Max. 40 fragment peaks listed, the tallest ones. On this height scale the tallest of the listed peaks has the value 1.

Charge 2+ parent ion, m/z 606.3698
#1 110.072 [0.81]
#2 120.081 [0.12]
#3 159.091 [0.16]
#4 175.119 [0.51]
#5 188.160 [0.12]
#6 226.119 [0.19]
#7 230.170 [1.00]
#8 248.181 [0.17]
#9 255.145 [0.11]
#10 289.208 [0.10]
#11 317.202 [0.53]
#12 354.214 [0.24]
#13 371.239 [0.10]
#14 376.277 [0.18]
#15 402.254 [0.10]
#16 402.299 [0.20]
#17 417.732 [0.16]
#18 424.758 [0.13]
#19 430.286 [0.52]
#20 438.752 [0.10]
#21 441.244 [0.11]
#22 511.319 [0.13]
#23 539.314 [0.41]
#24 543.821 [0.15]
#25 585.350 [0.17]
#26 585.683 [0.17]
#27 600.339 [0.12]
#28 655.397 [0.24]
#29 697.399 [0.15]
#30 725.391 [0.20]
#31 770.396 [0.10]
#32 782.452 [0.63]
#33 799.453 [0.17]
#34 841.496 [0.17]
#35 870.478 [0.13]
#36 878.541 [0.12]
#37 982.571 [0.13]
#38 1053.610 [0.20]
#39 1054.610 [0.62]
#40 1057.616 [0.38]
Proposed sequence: (+229.16)-SIPQVSPVR
Match confidence: almost certain
Modifications: a TMT 6/10/11-plex tag on the N-terminus; Elemental formula: C51[13C]4H95N14[15N]O15; Calculated monoisotopic mass: 1210.7237 Da; Precursor error: +1.1 ppm; Intensity explained: 41%; Protein match: Carboxypeptidase N catalytic chain (CPN1, P15169); Residues: 418-426; Measured neutral mass: 1210.725 Da; Order not fixed by the main ion series: P3-Q4, V5-S6, P7-V8
Assigned peaks:
#1 110.072 [0.81] = ?
#2 120.081 [0.12] = ?
#3 159.091 [0.16] = ?
#4 175.119 [0.51] = y1
#5 188.160 [0.12] = ?
#6 226.119 [0.19] = ?
#7 230.170 [1.00] = tag ion
#8 248.181 [0.17] = ?
#9 255.145 [0.11] = ?
#10 289.208 [0.10] = a1
#11 317.202 [0.53] = b1
#12 354.214 [0.24] = y3-NH3
#13 371.239 [0.10] = y3
#14 376.277 [0.18] = ?
#15 402.254 [0.10] = ?
#16 402.299 [0.20] = ?
#17 417.732 [0.16] = ?
#18 424.758 [0.13] = ?
#19 430.286 [0.52] = b2
#20 438.752 [0.10] = ?
#21 441.244 [0.11] = y4-NH3
#22 511.319 [0.13] = ?
#23 539.314 [0.41] = ?
#24 543.821 [0.15] = ?
#25 585.350 [0.17] = ?
#26 585.683 [0.17] = ?
#27 600.339 [0.12] = ?
#28 655.397 [0.24] = b4
#29 697.399 [0.15] = ?
#30 725.391 [0.20] = ?
#31 770.396 [0.10] = ?
#32 782.452 [0.63] = y7
#33 799.453 [0.17] = ?
#34 841.496 [0.17] = b6
#35 870.478 [0.13] = ?
#36 878.541 [0.12] = ?
#37 982.571 [0.13] = ?
#38 1053.610 [0.20] = ?
#39 1054.610 [0.62] = ?
#40 1057.616 [0.38] = ?

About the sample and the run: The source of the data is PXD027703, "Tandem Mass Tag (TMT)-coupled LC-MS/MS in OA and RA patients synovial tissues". The sample material stems from Homo sapiens. Sample conditions: run type: fraction series; material: synovial tissue; mixed groups: rheumatoid arthritis pools and osteoarthritis pools; extract: high pH reversed-phase peptide fraction. The protease used was trypsin. How were the spectra acquired? On Q Exactive, using HCD.